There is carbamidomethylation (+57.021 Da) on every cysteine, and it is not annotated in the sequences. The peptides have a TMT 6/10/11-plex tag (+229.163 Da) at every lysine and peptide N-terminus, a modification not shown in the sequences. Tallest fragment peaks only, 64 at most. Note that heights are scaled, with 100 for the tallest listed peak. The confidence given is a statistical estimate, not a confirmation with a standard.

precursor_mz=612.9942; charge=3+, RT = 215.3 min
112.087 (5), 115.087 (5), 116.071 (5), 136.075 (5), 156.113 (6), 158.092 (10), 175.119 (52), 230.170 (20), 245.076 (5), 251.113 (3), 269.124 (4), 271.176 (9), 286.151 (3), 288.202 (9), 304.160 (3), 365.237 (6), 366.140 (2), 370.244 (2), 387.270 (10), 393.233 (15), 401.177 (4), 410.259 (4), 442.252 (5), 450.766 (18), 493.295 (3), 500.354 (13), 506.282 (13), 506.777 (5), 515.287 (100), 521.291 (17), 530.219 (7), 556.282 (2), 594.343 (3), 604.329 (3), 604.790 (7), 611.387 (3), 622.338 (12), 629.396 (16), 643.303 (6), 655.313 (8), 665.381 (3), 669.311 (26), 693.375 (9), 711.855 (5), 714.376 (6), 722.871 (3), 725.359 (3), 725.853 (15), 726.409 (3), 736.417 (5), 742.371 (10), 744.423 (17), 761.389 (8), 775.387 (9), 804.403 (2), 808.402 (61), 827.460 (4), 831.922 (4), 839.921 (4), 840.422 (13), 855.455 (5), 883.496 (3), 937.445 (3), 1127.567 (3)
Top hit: YQTADERDEIVLR
Match probability: 99%
Lower-ranked matches: none close
Precursor error: +1.5 ppm
Matched intensity: 83%
Bond coverage: 12 of 12
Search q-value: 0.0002
Organism: Chlamydomonas reinhardtii
Measured neutral mass: 1835.961 Da
Residues whose order the peaks leave open: none
Peaks accounted for: y1+ (175.119), y2+ (288.202), y3+ (387.270), y4+ (500.354), y5+ (629.396), y6+ (744.423), y7++ (450.766), y8++ (515.287), y12++ (722.871), b1+ (393.233), b2+ (521.291), b3+ (622.338), b4+ (693.375), b5+ (808.402), b6+ (937.445), b8++ (604.790), b9++ (669.311), b10++ (725.853), b11++ (775.387), b12++ (831.922), y1-NH3+ (158.092), y2-NH3+ (271.176), y3-NH3+ (370.244), y5-H2O+ (611.387), y6-H2O+ (726.409), y7-NH3+ (883.496), y7-NH3++ (442.252), y8-H2O++ (506.282), y8-NH3++ (506.777), y9-NH3+ (1127.567), b3-H2O+ (604.329), a1+ (365.237), a2+ (493.295), a3+ (594.343), a4+ (665.381), internal-DE (245.076), internal-ER (286.151), internal-DER (401.177), internal-ERDE (530.219), imm. R-NH3 (112.087), imm. Y (136.075), intact tag (230.170)

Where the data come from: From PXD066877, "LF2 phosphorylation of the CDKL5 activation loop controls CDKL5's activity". Taxon: Chlamydomonas reinhardtii. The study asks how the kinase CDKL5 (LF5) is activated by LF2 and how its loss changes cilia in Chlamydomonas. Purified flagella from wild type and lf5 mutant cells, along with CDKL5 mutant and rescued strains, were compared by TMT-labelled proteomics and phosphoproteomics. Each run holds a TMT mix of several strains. Experimental condition: method: TMT 6-plex, Q Exactive Plus. The proteins had been digested by trypsin. How were the ions fragmented? By HCD.